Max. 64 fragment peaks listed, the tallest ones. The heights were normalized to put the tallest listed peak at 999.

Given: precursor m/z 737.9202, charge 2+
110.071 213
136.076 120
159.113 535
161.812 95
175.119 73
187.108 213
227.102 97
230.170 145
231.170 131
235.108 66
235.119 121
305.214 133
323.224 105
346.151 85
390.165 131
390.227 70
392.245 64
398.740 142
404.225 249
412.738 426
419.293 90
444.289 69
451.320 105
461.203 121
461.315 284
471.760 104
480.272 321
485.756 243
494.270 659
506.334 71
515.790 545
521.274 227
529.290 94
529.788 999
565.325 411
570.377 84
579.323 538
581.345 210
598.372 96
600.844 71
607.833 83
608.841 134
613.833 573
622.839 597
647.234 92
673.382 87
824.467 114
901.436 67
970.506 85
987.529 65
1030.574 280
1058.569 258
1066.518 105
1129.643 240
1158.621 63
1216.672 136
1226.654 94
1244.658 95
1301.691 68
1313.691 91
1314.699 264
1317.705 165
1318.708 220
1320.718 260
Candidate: [TMTpro]-RHPEYAVSVL
Estimated probability: 99%
Lower-ranked matches: none found
Error: -0.4 ppm; Share of listed intensity explained: 59%; Cleavages seen: 7 of 9; Observed mass: 1473.826 Da; Termini: one end was not made by the enzyme; Stretches of unproven order: P3-E4, V9-L10
Matched peaks:
H immonium: 110.071
Y immonium: 136.076
internal VS-CO: 159.113
internal VS: 187.108
internal PE: 227.102
y2: 231.170
internal YA: 235.108
internal HP: 235.119
tag ion: 305.214
internal PEY: 390.165
internal PEYA: 461.203
b1: 461.315
b5-NH3++: 485.756
b5++: 494.270
b6-NH3++: 521.274
b6++: 529.788
a2: 570.377
b7++: 579.323
b2-NH3: 581.345
b2: 598.372
b8-H2O++: 613.833
b8++: 622.839
b4: 824.467
b5-NH3: 970.506
b5: 987.529
a6: 1030.574
b6: 1058.569
a8: 1216.672
b8-H2O: 1226.654
b8: 1244.658

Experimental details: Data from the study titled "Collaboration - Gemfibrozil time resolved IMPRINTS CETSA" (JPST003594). Source species: Homo sapiens. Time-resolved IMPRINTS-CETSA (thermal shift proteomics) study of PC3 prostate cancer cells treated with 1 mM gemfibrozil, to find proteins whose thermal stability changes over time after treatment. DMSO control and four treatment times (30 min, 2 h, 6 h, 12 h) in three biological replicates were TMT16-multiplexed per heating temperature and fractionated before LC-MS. Recorded for this sample: strain: PC3; fraction: 7. Proteins were digested with trypsin. The peptide ions were fragmented by HCD; the mass spectrometer was Q Exactive.